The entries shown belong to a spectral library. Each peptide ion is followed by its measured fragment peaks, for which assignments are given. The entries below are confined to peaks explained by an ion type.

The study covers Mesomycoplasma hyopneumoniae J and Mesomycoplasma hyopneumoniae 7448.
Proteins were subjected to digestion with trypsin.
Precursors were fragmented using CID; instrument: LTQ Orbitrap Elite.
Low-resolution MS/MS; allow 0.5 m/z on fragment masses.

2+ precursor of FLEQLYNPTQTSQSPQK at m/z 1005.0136
459.30 [1127] "y4", 631.40 [942] "b5", 674.41 [955] "y6", 775.39 [2273] "y7", 794.44 [1846] "b6"
795.33 [451] "b6 13C", 810.63 [1470] "y14^2", 880.41 [520] "a7", 891.51 [2260] "b7-NH3", 892.49 [459] "b7-NH3 13C"
908.52 [2944] "b7", 909.48 [781] "b7 13C", 987.46 [1576] "y9-NH3 or b8-H2O", 1083.58 [985] "y10-H2O", 1101.52 [10000] "y10"
1102.54 [4575] "y10 13C", 1197.70 [489] "y11-H2O", 1215.62 [7168] "y11", 1216.61 [3423] "y11 13C", 1234.63 [598] "b10"
1378.65 [3950] "y12", 1379.78 [2167] "y12 13C", 1491.89 [410] "y13", 1533.77 [385] "b13-NH3", 1550.76 [905] "b13"
1637.84 [621] "b14"
P(correct): 99%

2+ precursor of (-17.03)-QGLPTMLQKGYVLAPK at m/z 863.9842
315.29 [1403] "y3", 462.18 [3779] "b5-H2O", 480.27 [1675] "b5", 593.35 [2803] "b6-H2O", 611.27 [1584] "b6"
723.65 [10000] "y13^2", 747.55 [5020] "y7", 854.78 [3633] "p-H2O^2", 875.61 [1774] "y8", 1003.67 [3235] "y9"
1004.60 [1525] "y9 13C", 1020.70 [1123] "b10-NH3", 1037.65 [1797] "b10", 1116.75 [3691] "y10", 1200.81 [2291] "b11"
1247.83 [1895] "y11", 1299.62 [1167] "b12", 1483.97 [2051] "b14"
P(correct): 99%

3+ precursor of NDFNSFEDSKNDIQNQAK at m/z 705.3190
377.17 [658] "b3", 460.26 [513] "y4", 491.16 [311] "b4", 529.82 [207] "y9^2", 573.46 [1310] "y10^2"
588.26 [824] "y5", 589.32 [263] "y5 13C", 630.94 [717] "y11^2", 695.38 [1359] "y12^2", 769.02 [1847] "y13^2"
812.59 [3071] "y14^2", 827.88 [266] "b14^2", 860.79 [850] "y15-H2O^2 or y15-NH3^2", 869.58 [6270] "y15^2", 930.36 [225] "y8"
934.28 [1503] "y16-H2O^2 or y16-NH3^2", 943.17 [10000] "y16^2", 1000.67 [1036] "y17^2"
P(correct): 99%